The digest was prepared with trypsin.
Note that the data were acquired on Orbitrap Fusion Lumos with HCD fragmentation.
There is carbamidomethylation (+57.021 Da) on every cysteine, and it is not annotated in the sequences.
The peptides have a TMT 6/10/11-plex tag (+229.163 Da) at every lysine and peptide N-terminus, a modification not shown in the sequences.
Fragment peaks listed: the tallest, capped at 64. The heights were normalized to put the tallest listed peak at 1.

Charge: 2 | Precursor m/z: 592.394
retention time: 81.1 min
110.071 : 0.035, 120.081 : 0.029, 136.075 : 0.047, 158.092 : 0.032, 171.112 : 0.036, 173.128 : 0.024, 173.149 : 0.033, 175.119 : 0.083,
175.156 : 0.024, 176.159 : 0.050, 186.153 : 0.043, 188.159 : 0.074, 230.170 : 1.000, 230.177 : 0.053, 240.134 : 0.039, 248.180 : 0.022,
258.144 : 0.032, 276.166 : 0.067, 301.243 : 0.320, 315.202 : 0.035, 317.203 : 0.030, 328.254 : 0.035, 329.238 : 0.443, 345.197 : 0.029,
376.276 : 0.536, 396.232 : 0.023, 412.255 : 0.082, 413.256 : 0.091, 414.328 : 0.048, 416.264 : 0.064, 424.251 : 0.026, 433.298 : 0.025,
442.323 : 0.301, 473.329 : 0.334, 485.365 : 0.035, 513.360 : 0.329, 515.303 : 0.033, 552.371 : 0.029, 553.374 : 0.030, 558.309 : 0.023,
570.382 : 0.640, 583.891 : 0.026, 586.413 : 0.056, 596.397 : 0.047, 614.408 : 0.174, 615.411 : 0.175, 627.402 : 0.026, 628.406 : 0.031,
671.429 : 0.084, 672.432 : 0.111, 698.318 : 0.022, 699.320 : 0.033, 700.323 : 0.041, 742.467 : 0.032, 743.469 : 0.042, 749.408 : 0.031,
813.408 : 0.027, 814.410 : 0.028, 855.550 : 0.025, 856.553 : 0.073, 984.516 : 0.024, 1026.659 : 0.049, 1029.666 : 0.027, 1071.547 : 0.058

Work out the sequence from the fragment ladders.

Precursor m/z 592.394, charge 2+, neutral mass 1182.773 Da.

y series, read from the C-terminus, beginning at water plus a proton (19.018):
y1 376.276: +357.258 = K(+229.16)
y2 473.329: +97.053 = P
y3 570.382: +97.053 = P
y4 671.429: +101.047 = T
y5 742.467: +71.038 = A
y6 855.550: +113.083 = L/I
Remainder from the last y ion to MH+: 328.23 = V with the terminal +229.16

b series, N-terminal residue first, counted from a proton (1.007):
b1 329.238: +328.231 = V with the terminal +229.16
b2 442.323: +113.085 = L/I
b3 513.360: +71.037 = A
b4 614.408: +101.048 = T
From: last b ion; to: whole peptide (MH+ - H2O); difference: 551.36 = an unresolved gap

matched_peptide = VLATPPK; calculated_mass = 1182.774 Da. Note that the steps do not separate L from I.

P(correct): 99%
Peak assignments: 376.276 y1, 473.329 y2, 570.382 y3, 671.429 y4, 742.467 y5, 855.550 y6, 329.238 b1, 442.323 b2, 513.360 b3, 614.408 b4, 552.371 y3-18, 596.397 b4-18, 301.243 a1, 414.328 a2, 485.365 a3, 586.413 a4, 230.170 tag ion